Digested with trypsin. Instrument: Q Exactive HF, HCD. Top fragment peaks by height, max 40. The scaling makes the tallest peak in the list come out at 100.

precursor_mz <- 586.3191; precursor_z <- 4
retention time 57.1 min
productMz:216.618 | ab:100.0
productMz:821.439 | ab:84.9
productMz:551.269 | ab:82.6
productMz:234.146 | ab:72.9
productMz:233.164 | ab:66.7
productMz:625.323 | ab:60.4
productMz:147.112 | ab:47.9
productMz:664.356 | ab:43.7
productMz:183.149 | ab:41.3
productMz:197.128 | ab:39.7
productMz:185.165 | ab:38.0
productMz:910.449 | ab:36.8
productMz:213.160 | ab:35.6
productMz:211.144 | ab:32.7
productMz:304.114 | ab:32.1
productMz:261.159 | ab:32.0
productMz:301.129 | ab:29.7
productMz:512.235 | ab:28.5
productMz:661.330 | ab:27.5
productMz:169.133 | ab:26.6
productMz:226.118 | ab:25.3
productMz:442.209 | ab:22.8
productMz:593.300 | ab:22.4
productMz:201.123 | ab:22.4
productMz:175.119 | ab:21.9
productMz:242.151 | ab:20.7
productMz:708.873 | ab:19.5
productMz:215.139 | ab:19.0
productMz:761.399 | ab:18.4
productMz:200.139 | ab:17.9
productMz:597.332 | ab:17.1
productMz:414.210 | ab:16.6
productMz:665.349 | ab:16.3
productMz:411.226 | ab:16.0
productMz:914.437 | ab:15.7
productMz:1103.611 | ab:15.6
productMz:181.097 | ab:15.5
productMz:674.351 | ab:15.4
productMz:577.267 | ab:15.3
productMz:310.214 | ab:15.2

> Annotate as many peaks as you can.
y1 +K (147.112); y2 +S (234.146); y4 +YD (512.235); y5 +I (625.323); y7 +PV (821.439); y7++ (411.226); b2 +HY (301.129); b3 +L (414.210); b4 +H (551.269); b5 +I (664.356); b12++ (761.399); int(PVI) (310.214)

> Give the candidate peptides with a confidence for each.
1. HYLHIIENKPLYPVIYDSK 99%

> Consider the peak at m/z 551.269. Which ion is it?
It is b4 at m/z 551.269: the first 4 residues (HYLH), charge 1+.

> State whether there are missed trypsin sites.
No, none.

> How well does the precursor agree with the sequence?
Calculated m/z: 586.3190; error: +0.1 ppm.

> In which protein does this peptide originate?
Phenylalanine--tRNA ligase beta subunit (FARSB, A0AAA9SPL5), residues 209 to 227.